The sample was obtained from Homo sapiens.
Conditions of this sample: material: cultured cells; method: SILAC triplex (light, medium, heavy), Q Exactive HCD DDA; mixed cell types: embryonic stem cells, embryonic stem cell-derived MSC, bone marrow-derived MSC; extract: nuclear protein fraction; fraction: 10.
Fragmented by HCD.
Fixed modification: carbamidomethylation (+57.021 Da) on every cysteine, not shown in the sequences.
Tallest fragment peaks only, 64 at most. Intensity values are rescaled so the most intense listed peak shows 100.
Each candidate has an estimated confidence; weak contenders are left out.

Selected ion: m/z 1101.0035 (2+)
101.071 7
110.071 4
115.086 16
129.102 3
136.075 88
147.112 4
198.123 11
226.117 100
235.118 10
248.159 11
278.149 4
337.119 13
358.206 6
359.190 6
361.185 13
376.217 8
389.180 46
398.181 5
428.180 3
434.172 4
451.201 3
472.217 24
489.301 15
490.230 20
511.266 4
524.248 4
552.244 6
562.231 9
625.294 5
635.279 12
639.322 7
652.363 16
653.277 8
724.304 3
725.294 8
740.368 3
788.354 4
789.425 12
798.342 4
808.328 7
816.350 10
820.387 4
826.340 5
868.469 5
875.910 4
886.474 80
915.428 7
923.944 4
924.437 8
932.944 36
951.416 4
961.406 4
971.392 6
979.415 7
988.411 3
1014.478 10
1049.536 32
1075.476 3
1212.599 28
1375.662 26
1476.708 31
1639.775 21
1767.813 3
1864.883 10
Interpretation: (ac)-MYPQYTYYYPHYLQTK
Probability: 0.99
Runners-up: none
Modified residues: acetylation on the N-terminus | Theoretical neutral mass: 2199.9976 Da | Cleavages seen: 15 of 15 | Stretches of unproven order: none
Ion assignments:
101.071 7 imm. Q
110.071 4 imm. H
115.086 16 unassigned
129.102 3 y1-H2O
136.075 88 imm. Y
147.112 4 y1
198.123 11 int PQ-CO
226.117 100 int PQ
235.118 10 int PH
248.159 11 y2
278.149 4 unassigned
337.119 13 b2
358.206 6 y3-H2O
359.190 6 y3-NH3
361.185 13 unassigned
376.217 8 y3
389.180 46 int YPQ
398.181 5 int YPH
428.180 3 int YTY
434.172 4 b3
451.201 3 unassigned
472.217 24 unassigned
489.301 15 y4
490.230 20 int PQYT
511.266 4 int PHYL
524.248 4 unassigned
552.244 6 int YPQY
562.231 9 b4
625.294 5 unassigned
635.279 12 unassigned
639.322 7 int PHYLQ
652.363 16 y5
653.277 8 unassigned
724.304 3 unassigned
725.294 8 b5
740.368 3 int PHYLQT
788.354 4 unassigned
789.425 12 y6
798.342 4 a6
808.328 7 b6-H2O
816.350 10 int PQYTYY
820.387 4 y12++
826.340 5 b6
868.469 5 y7-H2O
875.910 4 y13-NH3++
886.474 80 y7
915.428 7 unassigned
923.944 4 y14-H2O++
924.437 8 y14-NH3++
932.944 36 y14++
951.416 4 unassigned
961.406 4 unassigned
971.392 6 b7-H2O
979.415 7 unassigned
988.411 3 unassigned
1014.478 10 y15++
1049.536 32 y8
1075.476 3 unassigned
1212.599 28 y9
1375.662 26 y10
1476.708 31 y11
1639.775 21 y12
1767.813 3 unassigned
1864.883 10 y14